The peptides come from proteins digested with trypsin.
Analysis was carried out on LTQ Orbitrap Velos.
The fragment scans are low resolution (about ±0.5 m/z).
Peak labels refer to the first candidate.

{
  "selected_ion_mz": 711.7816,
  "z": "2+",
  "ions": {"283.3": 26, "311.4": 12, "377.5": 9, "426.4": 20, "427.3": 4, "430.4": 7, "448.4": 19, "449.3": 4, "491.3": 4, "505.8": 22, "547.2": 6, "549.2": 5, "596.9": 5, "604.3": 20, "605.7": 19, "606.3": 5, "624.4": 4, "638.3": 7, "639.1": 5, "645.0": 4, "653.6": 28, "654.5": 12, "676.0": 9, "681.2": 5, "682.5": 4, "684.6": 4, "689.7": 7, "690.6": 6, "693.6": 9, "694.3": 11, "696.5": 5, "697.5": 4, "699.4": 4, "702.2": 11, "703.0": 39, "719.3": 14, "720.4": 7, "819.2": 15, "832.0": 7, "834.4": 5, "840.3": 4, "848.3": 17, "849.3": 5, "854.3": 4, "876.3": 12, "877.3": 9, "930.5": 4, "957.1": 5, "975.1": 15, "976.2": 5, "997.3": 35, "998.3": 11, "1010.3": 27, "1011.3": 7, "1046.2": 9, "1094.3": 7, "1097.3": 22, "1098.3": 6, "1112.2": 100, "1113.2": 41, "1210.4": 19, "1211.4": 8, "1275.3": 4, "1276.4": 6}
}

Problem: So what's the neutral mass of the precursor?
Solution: The expression (m/z − 1.00728) × 2 evaluates to 1421.549 Da.

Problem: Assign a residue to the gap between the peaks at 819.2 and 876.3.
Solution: Gap 57.1: glycine (G), residue mass 57.0.

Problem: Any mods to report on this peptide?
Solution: Yes, it bears methylthio (MMTS) blocking on C4.

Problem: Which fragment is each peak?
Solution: y4 (448.4) | y6 +GV (604.3) | y7 +D (719.3) | y8 +E (848.3) | y9 +C(+45.99) (997.3) | y10 +D (1112.2) | y11 2+ +Y (638.3) | b3 +FYD (426.4) | b6 +C(+45.99)ED (819.2) | b7 +G (876.3) | b8 +V (975.1) | b9 +A (1046.2) | b11 +TE (1276.4) | y10-H2O (1094.3) | a2 (283.3) | p-H2O 2+ (703.0) | b3 iso1 (427.3) | y4 iso1 (449.3) | y7 iso1 (720.4) | y8 iso1 (849.3) | b7 iso1 (877.3) | b8 iso1 (976.2) | y9 iso1 (998.3) | y10 iso1 (1113.2)

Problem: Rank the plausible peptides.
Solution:
* FYDC(+45.99)EDGVATEK (0.99)

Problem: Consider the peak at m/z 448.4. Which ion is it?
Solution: It is y4 at m/z 448.4: the last 4 residues (ATEK), charge 1+.

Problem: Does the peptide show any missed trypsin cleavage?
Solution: None present.

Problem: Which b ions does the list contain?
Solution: b3, b6, b7, b8, b9 and b11.